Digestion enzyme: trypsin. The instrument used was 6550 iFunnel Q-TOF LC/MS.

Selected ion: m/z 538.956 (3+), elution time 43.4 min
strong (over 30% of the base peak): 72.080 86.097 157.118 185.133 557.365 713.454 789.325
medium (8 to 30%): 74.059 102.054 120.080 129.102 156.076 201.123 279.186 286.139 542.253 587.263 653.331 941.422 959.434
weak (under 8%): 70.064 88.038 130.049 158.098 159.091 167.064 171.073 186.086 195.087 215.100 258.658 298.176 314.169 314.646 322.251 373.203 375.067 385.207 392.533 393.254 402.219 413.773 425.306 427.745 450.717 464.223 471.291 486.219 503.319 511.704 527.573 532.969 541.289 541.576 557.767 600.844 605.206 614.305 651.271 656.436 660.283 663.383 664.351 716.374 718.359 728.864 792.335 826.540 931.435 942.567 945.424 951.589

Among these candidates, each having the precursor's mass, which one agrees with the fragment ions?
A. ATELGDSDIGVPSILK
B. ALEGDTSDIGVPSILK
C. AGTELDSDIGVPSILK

Answer: B
Ion types: b and y; matched: 11 for A, 13 for B and 11 for C.

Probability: 0.99
Fragment ions: imm P at 70.064; imm V at 72.080; y1 2+ at 74.059; imm L/I at 86.097; imm D at 88.038; imm E at 102.054; y1-H2O at 129.102; internal SI at 201.123; y5 2+ at 279.186; internal DIG at 286.139; internal PSI at 298.176; b3 at 314.169; internal DIGV at 385.207; y8 2+ at 413.773; y9 2+ at 471.291; b5 at 486.219; y5 at 557.365; b6 at 587.263; y6 at 656.436; y7 at 713.454; b8 at 789.325; y8 at 826.540; a10 at 931.435; b10-H2O at 941.422; b10 at 959.434